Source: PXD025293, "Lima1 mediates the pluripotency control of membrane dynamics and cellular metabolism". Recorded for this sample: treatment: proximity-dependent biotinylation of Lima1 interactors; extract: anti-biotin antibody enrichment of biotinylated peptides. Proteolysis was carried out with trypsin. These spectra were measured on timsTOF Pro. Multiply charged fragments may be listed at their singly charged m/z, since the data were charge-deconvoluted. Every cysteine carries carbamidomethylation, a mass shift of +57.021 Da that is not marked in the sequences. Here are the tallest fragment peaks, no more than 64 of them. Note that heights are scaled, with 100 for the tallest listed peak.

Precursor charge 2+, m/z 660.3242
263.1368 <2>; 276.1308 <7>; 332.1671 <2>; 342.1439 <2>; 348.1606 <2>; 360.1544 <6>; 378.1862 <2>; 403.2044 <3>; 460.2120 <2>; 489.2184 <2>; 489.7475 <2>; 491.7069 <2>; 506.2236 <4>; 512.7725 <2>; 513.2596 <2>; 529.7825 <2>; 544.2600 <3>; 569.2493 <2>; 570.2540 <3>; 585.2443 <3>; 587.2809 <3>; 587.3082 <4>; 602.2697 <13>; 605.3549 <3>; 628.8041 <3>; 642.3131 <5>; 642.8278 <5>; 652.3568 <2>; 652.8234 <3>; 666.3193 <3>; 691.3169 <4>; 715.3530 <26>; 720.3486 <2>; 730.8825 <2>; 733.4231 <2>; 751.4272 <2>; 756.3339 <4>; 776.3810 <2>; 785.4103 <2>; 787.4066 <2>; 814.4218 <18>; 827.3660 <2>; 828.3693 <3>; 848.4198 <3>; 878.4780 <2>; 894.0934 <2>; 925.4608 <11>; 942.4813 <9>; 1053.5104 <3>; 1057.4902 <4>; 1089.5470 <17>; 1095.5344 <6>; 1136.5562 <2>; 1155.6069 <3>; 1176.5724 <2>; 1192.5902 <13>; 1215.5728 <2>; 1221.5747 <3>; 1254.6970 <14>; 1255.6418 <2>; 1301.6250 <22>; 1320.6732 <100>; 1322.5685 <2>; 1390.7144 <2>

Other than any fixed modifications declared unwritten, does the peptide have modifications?
Yes, list oxidation on M8.

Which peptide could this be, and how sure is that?
ETFQVLNM[Oxidation]HGK
ID confidence: almost certain, 99%

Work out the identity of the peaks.
360.15 -> b3-H2O, 506.22 -> b4, 585.24 -> y5-NH3, 602.27 -> y5, 715.35 -> y6, 814.42 -> y7, 878.48 -> y8-CH4SO, 925.46 -> y8-NH3, 942.48 -> y8, 1089.55 -> y9

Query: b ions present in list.
b4.

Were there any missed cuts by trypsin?
No missed cleavages.